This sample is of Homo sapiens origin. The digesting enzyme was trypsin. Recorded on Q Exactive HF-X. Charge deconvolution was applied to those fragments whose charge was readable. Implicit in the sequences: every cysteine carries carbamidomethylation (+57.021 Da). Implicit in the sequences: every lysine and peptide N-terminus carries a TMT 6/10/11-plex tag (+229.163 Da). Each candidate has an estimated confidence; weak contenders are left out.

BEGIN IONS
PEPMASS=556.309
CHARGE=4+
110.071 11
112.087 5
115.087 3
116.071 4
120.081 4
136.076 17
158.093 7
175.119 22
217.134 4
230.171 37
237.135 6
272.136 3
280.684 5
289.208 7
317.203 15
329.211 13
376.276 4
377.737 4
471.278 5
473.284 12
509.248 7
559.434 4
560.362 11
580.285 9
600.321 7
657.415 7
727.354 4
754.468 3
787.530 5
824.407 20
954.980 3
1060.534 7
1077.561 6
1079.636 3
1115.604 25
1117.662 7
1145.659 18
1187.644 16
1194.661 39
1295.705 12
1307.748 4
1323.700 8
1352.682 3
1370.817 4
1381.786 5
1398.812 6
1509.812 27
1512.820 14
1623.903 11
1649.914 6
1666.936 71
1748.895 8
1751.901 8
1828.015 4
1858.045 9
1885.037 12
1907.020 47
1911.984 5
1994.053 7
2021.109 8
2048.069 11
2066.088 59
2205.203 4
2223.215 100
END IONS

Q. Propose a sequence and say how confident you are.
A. SPGETSKPRPFAGGGYR
Probability correct: 99%

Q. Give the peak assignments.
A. imm(R-17) 112.087, imm(F) 120.081, imm(Y) 136.076, y1-17 158.093, y1 175.119, whole tag 230.171, a1 289.208, b1 317.203, b3 471.278, y5 509.248, y6 580.285, b4 600.321, y7 727.354, y8 824.407, y10-17 1060.534, y10 1077.561, a7 1117.662, b7 1145.659, a9 1370.817, b9-17 1381.786, b9 1398.812, b14 1828.015, b15 1885.037

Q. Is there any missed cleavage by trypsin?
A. No missed sites.